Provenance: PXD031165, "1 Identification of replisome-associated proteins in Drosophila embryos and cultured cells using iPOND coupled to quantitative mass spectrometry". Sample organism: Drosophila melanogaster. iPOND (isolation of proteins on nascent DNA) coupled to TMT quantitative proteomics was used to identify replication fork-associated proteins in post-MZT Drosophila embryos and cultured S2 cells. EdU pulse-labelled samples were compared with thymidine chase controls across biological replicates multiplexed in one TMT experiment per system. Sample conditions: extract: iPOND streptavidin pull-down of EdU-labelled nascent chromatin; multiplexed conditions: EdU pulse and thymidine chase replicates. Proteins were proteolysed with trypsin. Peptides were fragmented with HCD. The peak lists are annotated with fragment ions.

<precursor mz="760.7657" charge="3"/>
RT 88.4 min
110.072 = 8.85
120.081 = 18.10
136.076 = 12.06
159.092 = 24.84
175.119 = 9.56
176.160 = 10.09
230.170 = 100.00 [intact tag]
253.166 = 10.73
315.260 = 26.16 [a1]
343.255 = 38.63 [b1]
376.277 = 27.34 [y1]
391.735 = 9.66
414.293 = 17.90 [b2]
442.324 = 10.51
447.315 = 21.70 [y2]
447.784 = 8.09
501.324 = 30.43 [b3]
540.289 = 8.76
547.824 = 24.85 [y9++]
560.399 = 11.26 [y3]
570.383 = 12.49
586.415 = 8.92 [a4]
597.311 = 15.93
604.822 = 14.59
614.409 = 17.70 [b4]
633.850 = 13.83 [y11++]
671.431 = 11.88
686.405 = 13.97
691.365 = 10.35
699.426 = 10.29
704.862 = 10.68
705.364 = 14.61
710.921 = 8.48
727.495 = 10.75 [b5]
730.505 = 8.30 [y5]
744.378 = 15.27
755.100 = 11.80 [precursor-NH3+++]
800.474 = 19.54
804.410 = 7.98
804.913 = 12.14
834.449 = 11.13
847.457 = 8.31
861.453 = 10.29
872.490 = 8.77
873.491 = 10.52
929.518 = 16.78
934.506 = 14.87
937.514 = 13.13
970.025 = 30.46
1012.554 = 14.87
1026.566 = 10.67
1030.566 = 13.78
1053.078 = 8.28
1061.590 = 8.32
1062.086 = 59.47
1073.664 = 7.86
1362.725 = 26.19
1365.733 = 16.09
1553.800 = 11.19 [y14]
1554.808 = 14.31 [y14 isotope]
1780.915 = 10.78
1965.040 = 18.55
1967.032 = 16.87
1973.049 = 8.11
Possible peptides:
1. (tmt)-LASIISAEGDAEAAGLLAK(tmt) plus a sodium ion in place of a proton (+21.982 Da), site not determined	probable
Observed mass: 2279.275 Da